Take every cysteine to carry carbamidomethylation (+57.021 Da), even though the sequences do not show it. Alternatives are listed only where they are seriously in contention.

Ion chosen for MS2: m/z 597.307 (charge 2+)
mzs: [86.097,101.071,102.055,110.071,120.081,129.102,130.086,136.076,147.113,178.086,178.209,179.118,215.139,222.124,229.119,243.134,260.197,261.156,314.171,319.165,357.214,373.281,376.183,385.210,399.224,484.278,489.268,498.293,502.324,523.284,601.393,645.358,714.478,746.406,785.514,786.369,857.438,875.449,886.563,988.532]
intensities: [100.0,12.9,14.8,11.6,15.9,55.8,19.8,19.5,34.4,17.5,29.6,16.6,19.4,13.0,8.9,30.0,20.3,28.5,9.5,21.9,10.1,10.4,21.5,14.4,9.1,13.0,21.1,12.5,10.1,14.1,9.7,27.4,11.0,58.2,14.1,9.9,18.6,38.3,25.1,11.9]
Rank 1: (ac)-YLETGVLDGGK (prob. 99%)
PTMs: acetylation on the N-terminus | Calculated monoisotopic mass: 1192.5976 Da | Neutral mass: 1192.599 Da | Order not fixed by the main ion series: G5-V6
Peak annotations:
- 147.113: y1 +K
- 261.156: y3 +GG
- 376.183: y4 +D
- 489.268: y5 +L
- 645.358: y7 +GV
- 746.406: y8 +T
- 875.449: y9 +E
- 988.532: y10 +L
- 319.165: b2 +(ac)-YL
- 129.102: y1-H2O
- 130.086: y1-NH3
- 857.438: y9-H2O
- 178.086: a1
- 215.139: internal LE-CO
- 229.119: internal LD
- 243.134: internal LE
- 385.210: internal GVLD
- 86.097: imm. L/I
- 102.055: imm. E
- 136.076: imm. Y

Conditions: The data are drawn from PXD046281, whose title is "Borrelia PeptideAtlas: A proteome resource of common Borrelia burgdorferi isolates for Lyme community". This sample is of Borreliella burgdorferi origin. Sample details: run type: fraction series; strain: B31-5A4; extract: total proteome, high pH reversed-phase fractionation; fraction: fraction 11.